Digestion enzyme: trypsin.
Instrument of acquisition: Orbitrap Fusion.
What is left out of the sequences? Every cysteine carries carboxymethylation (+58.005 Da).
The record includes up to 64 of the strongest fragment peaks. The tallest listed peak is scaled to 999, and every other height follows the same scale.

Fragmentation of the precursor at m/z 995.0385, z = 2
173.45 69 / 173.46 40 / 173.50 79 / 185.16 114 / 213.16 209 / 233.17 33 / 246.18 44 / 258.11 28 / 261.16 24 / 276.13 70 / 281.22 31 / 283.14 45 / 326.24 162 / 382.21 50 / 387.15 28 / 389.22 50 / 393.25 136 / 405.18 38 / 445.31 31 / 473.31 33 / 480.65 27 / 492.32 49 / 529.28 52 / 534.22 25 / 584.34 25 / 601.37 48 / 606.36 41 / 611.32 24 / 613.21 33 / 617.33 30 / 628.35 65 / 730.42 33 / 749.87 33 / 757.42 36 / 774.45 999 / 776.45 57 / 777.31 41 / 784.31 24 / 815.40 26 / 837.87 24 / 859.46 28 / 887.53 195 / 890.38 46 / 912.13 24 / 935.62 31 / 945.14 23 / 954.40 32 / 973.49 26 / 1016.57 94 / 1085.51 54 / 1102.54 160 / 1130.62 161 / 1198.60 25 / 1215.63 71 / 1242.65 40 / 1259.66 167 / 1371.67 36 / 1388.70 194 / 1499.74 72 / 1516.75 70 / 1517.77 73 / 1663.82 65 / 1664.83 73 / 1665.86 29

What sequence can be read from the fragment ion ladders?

The precursor sits at m/z 995.0385 with charge 2+, so the neutral mass is 1988.062 Da.

y series read C-terminus first; origin at water plus a proton (19.018):
y2 246.18: +227.16 = possibly K + V (order not shown)
y3 393.25: +147.07 = F
y4 492.32: +99.07 = V
y5 606.36: +114.04 = N
y7 774.45: +168.09 = possibly A + P (order not shown)
y8 887.53: +113.08 = L/I
y9 1016.57: +129.04 = E
y10 1130.62: +114.05 = N
y11 1259.66: +129.04 = E
y12 1388.70: +129.04 = E
y13 1516.75: +128.05 = Q
y14 1663.82: +147.07 = F
Going from the last y ion to the whole peptide (MH+): 325.25 = residues left unassigned

b-ion ladder, read starting at the N-terminus, from a single proton (1.007):
b2 213.16: +212.15 = possibly L/I + V (order not shown)
b3 326.24: +113.08 = L/I
b4 473.31: +147.07 = F
b5 601.37: +128.06 = Q
b6 730.42: +129.05 = E
b7 859.46: +129.04 = E
b8 973.49: +114.03 = N
b9 1102.54: +129.05 = E
b10 1215.63: +113.09 = L/I

That gives <gap 212.15>LFQEENEL<gap 168.09>NVF<gap 227.16>; these steps do not settle the rest. Any L could be I.

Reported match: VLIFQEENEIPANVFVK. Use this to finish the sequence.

VL weighs 212.152, for the gap of 212.15.
PA weighs 168.090, for the gap of 168.09.
VK weighs 227.163, for the gap of 227.16.
The whole peptide comes to 1988.062 Da, against 1988.062 measured.

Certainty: 0.99
Matched peaks: 246.18 = y2; 393.25 = y3; 492.32 = y4; 606.36 = y5; 774.45 = y7; 887.53 = y8; 1016.57 = y9; 1130.62 = y10; 1259.66 = y11; 1388.70 = y12; 1516.75 = y13; 1663.82 = y14; 213.16 = b2; 326.24 = b3; 473.31 = b4; 601.37 = b5; 730.42 = b6; 859.46 = b7; 973.49 = b8; 1102.54 = b9; 1215.63 = b10; 757.42 = y7-NH3; 1242.65 = y11-NH3; 1371.67 = y12-NH3; 1499.74 = y13-NH3; 749.87 = y13-H2O 2+; 584.34 = b5-NH3; 1085.51 = b9-NH3; 1198.60 = b10-NH3; 185.16 = a2; 445.31 = a4; 233.17 = int IF-CO; 258.11 = int QE; 261.16 = int IF; 276.13 = int FQ; 283.14 = int PAN; 382.21 = int PANV; 387.15 = int QEE; 389.22 = int IFQ; 405.18 = int FQE; 529.28 = int PANVF; 534.22 = int FQEE; 628.35 = int PANVFV; 1517.77 = y13 M+1; 1664.83 = y14 M+1